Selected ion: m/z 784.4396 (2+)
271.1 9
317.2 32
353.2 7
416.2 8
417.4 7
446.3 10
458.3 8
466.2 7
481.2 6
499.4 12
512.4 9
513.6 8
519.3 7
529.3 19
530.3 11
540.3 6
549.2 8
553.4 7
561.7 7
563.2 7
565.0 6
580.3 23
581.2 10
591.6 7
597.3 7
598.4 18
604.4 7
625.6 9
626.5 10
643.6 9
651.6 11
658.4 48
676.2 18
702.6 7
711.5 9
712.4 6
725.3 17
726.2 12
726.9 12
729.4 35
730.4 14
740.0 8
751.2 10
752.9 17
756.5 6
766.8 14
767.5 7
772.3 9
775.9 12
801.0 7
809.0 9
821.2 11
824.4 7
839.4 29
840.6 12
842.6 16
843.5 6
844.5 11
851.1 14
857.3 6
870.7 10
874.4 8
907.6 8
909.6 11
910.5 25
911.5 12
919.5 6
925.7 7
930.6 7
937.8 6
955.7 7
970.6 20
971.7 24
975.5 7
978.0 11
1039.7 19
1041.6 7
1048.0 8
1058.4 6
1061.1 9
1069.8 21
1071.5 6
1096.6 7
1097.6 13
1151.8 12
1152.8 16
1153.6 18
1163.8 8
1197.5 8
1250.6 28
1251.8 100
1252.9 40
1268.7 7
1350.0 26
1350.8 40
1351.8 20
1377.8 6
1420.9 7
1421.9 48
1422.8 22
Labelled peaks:
| m/z | ion |
|---|---|
| 317.2 | y3 +VAQ |
| 416.2 | y4 +V |
| 529.3 | y5 +L |
| 658.4 | y6 +E |
| 729.4 | y7 +A |
| 842.6 | y8 +L |
| 970.6 | y9 +Q |
| 1069.8 | y10 +V |
| 499.4 | b6 |
| 598.4 | b7 +V |
| 839.4 | b9 +QL |
| 910.5 | b10 +A |
| 1039.7 | b11 +E |
| 1152.8 | b12 +L |
| 1251.8 | b13 +V |
| 1350.8 | b14 +V |
| 1421.9 | b15 +A |
| 512.4 | y5-NH3 |
| 711.5 | y7-H2O |
| 824.4 | y8-H2O |
| 481.2 | b6-H2O |
| 580.3 | b7-H2O |
| 581.2 | b7-H2O 13C |
| 730.4 | y7 13C |
| 843.5 | y8 13C |
| 911.5 | b10 13C |
| 1252.9 | b13 13C |
| 1351.8 | b14 13C |
| 1422.8 | b15 13C |
Best match: GAALN[+0.9840]AVQLAELVVAQ
Certainty: fairly high
Modifications: deamidation on N5
Calculated mass: 1566.8617 Da
Explained intensity: 50%
Cleavages seen: 10 of 15
Organism: Cutibacterium granulosum
Residues whose order the peaks leave open: G1-A6

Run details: Source species: Cutibacterium granulosum DSM 20700. Digest: trypsin. Peptides were fragmented with CID and the spectra were recorded on Orbitrap Fusion Lumos. Fragment m/z values are accurate only to about 0.5.